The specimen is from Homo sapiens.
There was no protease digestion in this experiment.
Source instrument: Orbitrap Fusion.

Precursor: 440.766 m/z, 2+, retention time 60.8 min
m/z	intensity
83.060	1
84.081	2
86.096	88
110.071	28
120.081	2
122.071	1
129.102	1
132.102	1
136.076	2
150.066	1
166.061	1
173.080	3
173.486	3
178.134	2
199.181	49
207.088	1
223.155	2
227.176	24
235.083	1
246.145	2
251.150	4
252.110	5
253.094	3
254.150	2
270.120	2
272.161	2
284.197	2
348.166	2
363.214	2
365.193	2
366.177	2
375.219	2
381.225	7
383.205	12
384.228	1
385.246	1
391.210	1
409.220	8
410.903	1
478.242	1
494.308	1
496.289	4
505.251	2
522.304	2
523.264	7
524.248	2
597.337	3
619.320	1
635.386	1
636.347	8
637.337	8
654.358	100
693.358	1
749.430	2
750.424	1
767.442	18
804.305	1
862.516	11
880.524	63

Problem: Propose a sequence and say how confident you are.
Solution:
* LLGTLHNL [99%]

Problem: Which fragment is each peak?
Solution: 132.102 y1 +L, 246.145 y2 +N, 383.205 y3 +H, 496.289 y4 +L, 597.337 y5 +T, 654.358 y6 +G, 767.442 y7 +L, 384.228 y7 2+, 227.176 b2 +LL, 284.197 b3 +G, 385.246 b4 +T, 635.386 b6 +LH, 749.430 b7 +N, 375.219 b7 2+, 365.193 y3-H2O, 366.177 y3-NH3, 636.347 y6-H2O, 637.337 y6-NH3, 750.424 y7-NH3, 199.181 a2, 880.524 prec, 223.155 LH-CO internal, 251.150 LH internal, 252.110 HN internal, 254.150 LGT-H2O internal, 272.161 LGT internal, 409.220 GTLH internal, 86.096 imm(L/I), 110.071 imm(H)